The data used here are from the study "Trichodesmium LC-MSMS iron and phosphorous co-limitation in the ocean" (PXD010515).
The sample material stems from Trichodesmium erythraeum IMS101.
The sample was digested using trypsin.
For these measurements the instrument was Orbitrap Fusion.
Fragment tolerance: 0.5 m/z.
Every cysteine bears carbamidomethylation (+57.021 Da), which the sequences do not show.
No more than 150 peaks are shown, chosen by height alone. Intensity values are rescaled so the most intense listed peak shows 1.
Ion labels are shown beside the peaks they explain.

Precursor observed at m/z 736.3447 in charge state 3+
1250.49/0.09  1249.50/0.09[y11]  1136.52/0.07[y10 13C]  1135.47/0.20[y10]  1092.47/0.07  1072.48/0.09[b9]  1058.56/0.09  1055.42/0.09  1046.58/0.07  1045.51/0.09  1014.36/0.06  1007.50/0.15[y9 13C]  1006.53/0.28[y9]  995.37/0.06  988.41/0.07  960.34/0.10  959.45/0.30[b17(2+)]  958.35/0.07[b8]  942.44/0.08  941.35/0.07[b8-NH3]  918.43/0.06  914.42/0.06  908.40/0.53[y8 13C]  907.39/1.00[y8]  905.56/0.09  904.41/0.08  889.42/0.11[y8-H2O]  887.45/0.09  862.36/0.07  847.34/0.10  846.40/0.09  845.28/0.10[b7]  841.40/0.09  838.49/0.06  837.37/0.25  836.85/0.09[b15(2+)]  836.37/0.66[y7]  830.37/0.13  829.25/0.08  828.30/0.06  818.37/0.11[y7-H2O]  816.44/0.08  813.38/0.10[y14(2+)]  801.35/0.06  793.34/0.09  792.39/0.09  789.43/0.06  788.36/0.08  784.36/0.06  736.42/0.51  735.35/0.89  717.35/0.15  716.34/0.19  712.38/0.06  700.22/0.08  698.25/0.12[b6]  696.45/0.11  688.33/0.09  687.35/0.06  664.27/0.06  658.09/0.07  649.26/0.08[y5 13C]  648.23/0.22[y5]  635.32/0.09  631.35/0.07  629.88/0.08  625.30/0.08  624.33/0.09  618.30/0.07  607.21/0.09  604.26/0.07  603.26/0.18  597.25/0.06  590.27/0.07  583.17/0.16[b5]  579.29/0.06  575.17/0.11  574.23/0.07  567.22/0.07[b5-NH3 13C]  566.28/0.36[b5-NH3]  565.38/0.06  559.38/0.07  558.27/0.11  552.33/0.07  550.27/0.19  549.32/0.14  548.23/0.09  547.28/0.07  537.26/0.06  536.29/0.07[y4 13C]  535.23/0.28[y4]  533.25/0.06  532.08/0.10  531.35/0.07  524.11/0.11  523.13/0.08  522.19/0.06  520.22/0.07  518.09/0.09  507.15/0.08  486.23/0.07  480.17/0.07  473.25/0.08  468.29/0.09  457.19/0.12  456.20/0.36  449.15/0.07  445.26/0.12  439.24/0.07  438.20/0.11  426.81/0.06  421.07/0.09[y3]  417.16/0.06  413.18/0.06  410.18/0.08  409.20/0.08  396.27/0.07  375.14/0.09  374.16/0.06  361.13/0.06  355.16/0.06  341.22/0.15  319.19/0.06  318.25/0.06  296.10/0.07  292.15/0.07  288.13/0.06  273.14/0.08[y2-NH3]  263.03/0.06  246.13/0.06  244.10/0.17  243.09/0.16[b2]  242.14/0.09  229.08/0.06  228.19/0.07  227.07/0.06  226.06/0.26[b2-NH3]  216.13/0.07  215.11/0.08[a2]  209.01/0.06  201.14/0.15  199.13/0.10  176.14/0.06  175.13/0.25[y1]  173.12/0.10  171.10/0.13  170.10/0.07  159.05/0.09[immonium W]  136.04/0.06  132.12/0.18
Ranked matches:
* NQPGWDFLNEVATSLNMDR (0.99)
Mods: none | Elemental formula: C95H143N27O32S | Precursor error: +0.4 ppm | Protein match: Transcriptional regulator (Tery_5025, Q10UY7) | Taxon: Trichodesmium erythraeum | Observed mass: 2206.012 Da | Residues whose order the peaks leave open: N1-Q2, P3-W5, T13-S14